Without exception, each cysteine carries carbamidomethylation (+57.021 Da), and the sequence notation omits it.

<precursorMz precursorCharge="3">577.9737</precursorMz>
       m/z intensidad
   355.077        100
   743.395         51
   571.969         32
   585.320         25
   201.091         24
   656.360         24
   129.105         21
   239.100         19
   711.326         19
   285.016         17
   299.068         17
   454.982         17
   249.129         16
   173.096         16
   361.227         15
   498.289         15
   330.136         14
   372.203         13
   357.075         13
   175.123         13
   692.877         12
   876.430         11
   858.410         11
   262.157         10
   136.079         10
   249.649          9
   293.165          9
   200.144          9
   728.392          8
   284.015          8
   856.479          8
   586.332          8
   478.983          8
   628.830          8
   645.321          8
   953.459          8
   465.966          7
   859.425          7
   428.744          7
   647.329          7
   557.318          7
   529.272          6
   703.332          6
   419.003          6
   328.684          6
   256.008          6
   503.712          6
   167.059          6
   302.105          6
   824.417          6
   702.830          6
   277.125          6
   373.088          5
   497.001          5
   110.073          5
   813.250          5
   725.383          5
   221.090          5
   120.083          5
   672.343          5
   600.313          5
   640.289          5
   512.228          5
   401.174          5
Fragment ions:
mz,ion
175.123,y1
262.157,y2
361.227,y3
498.289,y4
249.649,y4++
585.320,y5
293.165,y5++
656.360,y6
328.684,y6++
743.395,y7
372.203,y7++
856.479,y8
428.744,y8++
628.830,y12++
692.877,y13++
728.392,y14++
725.383,y7-H2O
110.073,imm(H)
136.079,imm(Y)
Assignment: YIAKVDGEISASHVSR
Match probability: 90%
Next best: none
Modifications: none | Calculated monoisotopic mass: 1730.8951 Da | Precursor mass error: +2.4 ppm | Observed mass: 1730.899 Da | Order not shown by the fragments: Y1-I2, V5-E8

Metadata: The specimen is from Homo sapiens. Precursor fragmentation: HCD.